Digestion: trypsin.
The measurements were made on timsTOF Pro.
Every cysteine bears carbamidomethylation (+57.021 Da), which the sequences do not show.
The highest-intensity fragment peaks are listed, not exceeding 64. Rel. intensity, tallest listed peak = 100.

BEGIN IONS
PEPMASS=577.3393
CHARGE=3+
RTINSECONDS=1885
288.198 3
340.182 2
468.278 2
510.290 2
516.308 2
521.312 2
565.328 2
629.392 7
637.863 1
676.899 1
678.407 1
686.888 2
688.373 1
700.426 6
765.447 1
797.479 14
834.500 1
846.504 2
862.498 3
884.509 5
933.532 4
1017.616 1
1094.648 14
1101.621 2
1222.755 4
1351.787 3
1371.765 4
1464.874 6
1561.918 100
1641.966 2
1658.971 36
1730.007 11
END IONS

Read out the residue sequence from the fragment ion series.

Precursor (3+) at m/z 577.3393: neutral mass 1728.996 Da.

y series read C-terminus first; origin at water plus a proton (19.018):
y2 288.198: +269.180 = perhaps L/I + R (order unknown)
y4 516.308: +228.110 = perhaps D + L/I, or E + V, or M + P (order unknown)
y5 629.392: +113.084 = L/I
y6 700.426: +71.034 = A
y7 797.479: +97.053 = P
y8 884.509: +87.030 = S
y10 1094.648: +210.139 = perhaps L/I + P (order unknown)
y11 1222.755: +128.107 = K
y12 1351.787: +129.032 = E
y13 1464.874: +113.087 = L/I
y14 1561.918: +97.044 = P
y15 1658.971: +97.053 = P
From the final y ion to the full peptide (MH+): 71.03 = A

b ions read from the N-terminal end; the starting point is a proton (1.007):
b? 846.504: +845.497 = residues not identified by this step
b? 933.532: +87.028 = S
b? 1101.621: +168.089 = perhaps A + P (order unknown)

These steps get as far as APPLEK[210.139 Da]SPAL[228.110 Da][269.180 Da], leaving the gaps open. L = Leu or Ile.

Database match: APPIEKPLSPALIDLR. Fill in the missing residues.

210.139 = PL (calculated 210.137)
228.110 = ID (calculated 228.111)
269.180 = LR (calculated 269.185)
Its calculated mass is 1729.014 Da, and the precursor gives 1728.996.

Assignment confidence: secure
Identified fragments:
288.198  y2
516.308  y4
629.392  y5
700.426  y6
797.479  y7
884.509  y8
1094.648  y10
1222.755  y11
1351.787  y12
1464.874  y13
1561.918  y14
521.312  y14^3
1658.971  y15
846.504  b8
933.532  b9
1101.621  b11
1641.966  y15-17
1730.007  prec
340.182  int. PIE
468.278  int. PIEK
510.290  int. PALID
565.328  int. PPIEK